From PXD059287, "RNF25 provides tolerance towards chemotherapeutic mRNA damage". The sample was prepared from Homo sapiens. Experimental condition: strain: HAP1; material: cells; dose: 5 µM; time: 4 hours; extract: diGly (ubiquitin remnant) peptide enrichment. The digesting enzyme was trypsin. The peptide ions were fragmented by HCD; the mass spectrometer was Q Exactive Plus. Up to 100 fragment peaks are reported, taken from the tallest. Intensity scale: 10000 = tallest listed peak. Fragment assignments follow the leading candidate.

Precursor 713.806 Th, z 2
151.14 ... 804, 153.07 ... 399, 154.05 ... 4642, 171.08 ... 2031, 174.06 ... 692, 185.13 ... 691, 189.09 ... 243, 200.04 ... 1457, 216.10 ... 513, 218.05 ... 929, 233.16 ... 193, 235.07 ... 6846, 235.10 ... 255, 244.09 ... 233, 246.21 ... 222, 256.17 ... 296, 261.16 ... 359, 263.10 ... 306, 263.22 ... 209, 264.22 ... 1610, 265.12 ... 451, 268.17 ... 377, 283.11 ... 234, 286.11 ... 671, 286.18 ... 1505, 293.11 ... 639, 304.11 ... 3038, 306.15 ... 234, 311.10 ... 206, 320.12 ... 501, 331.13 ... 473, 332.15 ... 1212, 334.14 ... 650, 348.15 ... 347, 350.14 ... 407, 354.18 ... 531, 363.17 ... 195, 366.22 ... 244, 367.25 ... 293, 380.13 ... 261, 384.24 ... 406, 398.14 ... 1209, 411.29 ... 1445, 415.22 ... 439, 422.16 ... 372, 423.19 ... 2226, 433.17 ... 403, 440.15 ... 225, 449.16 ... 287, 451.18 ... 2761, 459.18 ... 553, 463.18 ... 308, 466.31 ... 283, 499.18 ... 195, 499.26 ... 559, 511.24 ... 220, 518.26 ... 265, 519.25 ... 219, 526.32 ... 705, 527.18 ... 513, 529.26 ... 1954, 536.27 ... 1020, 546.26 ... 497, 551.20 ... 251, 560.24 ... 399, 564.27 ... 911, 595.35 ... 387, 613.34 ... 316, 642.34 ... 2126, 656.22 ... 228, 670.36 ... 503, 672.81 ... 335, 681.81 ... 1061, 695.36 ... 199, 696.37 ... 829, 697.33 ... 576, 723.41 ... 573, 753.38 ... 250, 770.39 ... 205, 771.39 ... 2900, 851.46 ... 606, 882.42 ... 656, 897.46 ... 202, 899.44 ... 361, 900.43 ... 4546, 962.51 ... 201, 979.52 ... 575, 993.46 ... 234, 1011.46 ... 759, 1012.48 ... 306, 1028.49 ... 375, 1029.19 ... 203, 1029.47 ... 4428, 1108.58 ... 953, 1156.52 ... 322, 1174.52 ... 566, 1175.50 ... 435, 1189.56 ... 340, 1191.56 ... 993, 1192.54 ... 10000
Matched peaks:
ion	m/z
y1 +R[Label:13C(6)15N(4)]	185.13
y2 +T	286.18
y3 +E	415.22
y4 +N	529.26
y5 +I	642.34
y6 +E	771.39
y7 +E	900.43
y8 +E	1029.47
y9 +Y	1192.54
b2 +SM[Oxidation]	235.07
b3 +Y	398.14
b4 +E	527.18
b5 +E	656.22
y6-H2O	753.38
y7-H2O	882.42
y8-H2O	1011.46
y9-H2O	1174.52
b2-CH4SO	171.08
b3-CH4SO	334.14
b3-H2O	380.13
b4-CH4SO	463.18
p-CH4SO(2+)	681.81
int(NE-CO)	216.10
int(NE)	244.09
int(YE-CO)	265.12
int(M[Oxidation]Y-CO)	283.11
int(YE)	293.11
int(M[Oxidation]Y)	311.10
int(YEE)	422.16
int(M[Oxidation]YE)	440.15
int(YEEE)	551.20
Peptide call: SM[Oxidation]YEEEINETR[Label:13C(6)15N(4)] 0.99
Mods: oxidation on M2 and a heavy SILAC label on R11; Monoisotopic mass: 1425.5957 Da; Backbone bonds with an ion: 9 of 10; Protein: Lamin-B1 (LMNB1, P20700); Organism: Homo sapiens; Stretches of unproven order: S1-M2